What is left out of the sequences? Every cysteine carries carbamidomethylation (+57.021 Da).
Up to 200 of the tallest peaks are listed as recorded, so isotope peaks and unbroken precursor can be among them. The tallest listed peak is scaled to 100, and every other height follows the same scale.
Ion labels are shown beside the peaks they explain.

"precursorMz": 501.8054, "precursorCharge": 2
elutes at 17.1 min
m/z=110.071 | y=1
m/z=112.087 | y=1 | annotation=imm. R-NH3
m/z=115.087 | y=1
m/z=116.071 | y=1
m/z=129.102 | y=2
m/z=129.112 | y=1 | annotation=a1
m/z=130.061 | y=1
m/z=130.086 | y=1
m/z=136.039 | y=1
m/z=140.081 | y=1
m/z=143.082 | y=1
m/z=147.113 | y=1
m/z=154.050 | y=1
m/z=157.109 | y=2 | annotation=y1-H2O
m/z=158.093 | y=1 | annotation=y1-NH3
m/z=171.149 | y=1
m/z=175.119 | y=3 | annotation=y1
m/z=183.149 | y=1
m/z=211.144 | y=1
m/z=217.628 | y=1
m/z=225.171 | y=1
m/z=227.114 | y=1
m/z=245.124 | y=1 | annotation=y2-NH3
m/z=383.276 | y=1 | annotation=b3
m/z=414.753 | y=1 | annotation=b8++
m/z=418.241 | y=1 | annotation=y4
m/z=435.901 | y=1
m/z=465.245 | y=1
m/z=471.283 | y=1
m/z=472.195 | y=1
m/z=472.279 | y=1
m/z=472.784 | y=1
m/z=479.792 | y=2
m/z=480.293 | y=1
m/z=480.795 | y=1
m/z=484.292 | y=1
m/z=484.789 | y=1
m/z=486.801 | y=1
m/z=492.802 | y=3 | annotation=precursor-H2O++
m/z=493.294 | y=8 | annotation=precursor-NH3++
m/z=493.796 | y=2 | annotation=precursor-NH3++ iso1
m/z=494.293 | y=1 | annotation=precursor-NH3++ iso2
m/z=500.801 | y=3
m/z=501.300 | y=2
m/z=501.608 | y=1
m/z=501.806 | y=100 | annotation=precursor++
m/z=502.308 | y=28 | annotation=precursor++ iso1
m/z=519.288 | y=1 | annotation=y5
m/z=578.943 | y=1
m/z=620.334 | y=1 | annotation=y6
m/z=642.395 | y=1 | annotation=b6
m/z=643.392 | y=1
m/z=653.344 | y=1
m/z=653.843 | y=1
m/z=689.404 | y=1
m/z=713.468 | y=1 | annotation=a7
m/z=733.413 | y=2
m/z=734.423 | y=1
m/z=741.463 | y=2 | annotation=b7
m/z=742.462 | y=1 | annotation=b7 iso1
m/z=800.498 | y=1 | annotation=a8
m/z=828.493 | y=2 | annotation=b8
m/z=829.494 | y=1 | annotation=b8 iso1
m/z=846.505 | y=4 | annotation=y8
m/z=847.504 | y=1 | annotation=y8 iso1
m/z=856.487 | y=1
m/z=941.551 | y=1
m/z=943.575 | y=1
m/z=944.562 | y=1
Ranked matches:
  RLLTTGVSR	almost certain, 99%
Formula: C42H79N15O13
Calculated mass: 1001.5982 Da
Mass error: -1.9 ppm
Explained intensity: 84%
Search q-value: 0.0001
Measured neutral mass: 1001.596 Da
Stretches of unproven order: none

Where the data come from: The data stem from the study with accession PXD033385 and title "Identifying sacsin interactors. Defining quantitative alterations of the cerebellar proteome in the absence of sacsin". Species listed for the study: Homo sapiens and Mus musculus. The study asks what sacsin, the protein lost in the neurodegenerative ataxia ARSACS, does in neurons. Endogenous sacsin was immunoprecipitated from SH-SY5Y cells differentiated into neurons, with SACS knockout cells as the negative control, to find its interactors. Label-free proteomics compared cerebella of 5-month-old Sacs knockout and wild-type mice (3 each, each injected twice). Sample details: strain: C57BL/6; material: cerebellum; genotype: Sacs knockout; extract: whole tissue lysate (8 M urea); method: Orbitrap Exploris 480. Proteins were subjected to digestion with trypsin. Fragmentation: HCD.